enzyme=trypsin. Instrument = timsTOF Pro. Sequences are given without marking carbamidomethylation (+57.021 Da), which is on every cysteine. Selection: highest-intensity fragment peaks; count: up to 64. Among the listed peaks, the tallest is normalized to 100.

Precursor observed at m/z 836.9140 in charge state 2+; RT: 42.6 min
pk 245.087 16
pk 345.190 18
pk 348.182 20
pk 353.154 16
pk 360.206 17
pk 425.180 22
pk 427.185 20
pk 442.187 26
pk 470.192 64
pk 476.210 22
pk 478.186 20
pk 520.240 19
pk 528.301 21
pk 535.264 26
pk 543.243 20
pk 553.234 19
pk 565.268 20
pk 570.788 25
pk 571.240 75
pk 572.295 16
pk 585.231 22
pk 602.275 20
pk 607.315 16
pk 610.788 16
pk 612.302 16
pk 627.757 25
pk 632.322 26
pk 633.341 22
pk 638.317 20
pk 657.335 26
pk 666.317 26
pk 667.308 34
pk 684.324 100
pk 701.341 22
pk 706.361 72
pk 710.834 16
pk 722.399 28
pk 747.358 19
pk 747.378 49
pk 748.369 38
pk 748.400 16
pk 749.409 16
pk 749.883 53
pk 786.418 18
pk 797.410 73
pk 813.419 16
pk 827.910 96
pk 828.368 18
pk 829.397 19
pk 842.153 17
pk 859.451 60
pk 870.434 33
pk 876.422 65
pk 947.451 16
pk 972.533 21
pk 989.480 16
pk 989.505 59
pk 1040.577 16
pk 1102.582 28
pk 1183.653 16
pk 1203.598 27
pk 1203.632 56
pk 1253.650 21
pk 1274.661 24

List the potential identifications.
SSSHATLIENVLMDR (0.99)

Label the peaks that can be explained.
470.19 [b5]; 553.23 [b6-H2O]; 571.24 [b6]; 633.34 [y5]; 666.32 [b7-H2O]; 684.32 [b7]; 706.36 [y12 2+]; 747.38 [y6]; 749.88 [y13 2+]; 797.41 [b8]; 827.91 [p-H2O 2+]; 876.42 [y7]; 989.51 [y8]; 1102.58 [y9]; 1203.63 [y10]; 1274.66 [y11]